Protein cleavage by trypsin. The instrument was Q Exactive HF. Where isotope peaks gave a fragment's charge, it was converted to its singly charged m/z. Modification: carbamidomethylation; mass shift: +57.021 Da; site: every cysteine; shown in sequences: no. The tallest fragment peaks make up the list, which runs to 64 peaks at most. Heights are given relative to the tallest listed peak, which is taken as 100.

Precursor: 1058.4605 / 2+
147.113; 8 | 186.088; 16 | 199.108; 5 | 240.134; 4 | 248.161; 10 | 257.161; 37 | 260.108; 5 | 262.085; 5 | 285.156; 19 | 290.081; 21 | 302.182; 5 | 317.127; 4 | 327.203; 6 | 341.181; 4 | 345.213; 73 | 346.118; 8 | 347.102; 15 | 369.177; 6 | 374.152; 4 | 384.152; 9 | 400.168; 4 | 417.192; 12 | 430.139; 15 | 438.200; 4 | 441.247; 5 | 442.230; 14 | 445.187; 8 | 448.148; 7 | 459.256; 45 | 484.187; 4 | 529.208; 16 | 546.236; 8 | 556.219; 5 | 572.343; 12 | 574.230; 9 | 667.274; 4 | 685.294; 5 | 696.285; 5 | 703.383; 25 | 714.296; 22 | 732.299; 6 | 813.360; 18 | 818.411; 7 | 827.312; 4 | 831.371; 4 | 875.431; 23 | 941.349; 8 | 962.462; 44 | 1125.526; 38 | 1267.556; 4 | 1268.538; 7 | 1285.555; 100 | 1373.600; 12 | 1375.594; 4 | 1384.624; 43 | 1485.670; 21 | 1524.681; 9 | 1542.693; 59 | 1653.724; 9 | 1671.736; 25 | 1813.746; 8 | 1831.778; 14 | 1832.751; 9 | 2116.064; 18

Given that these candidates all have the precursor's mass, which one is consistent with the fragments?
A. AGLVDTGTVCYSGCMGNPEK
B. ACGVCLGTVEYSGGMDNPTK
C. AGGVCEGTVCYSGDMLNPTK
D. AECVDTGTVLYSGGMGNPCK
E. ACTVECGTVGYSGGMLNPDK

C: AGGVCEGTVCYSGDMLNPTK.

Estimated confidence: 99%
Assignments: y1 at 147.113, b3 at 186.088, int PT at 199.108, y2 at 248.161, a4 at 257.161, int VC at 260.108, int CE-CO at 262.085, b4 at 285.156, int CE at 290.081, int GVC at 317.127, y3-H2O at 327.203, y3 at 345.213, int CEG at 347.102, int GGVC at 374.152, a5 at 417.192, y4-H2O at 441.247, y4-NH3 at 442.230, b5 at 445.187, int CEGT at 448.148, y4 at 459.256, a6 at 546.236, b6-H2O at 556.219, y5 at 572.343, b6 at 574.230, y6 at 703.383, b8 at 732.299, b9-H2O at 813.360, y7 at 818.411, b9 at 831.371, y8 at 875.431, y9 at 962.462, y10 at 1125.526, y11-H2O at 1267.556, y11-NH3 at 1268.538, y11 at 1285.555, y12 at 1384.624, y13 at 1485.670, y14-H2O at 1524.681, y14 at 1542.693, y15-H2O at 1653.724, y15 at 1671.736, y16-H2O at 1813.746, y16 at 1831.778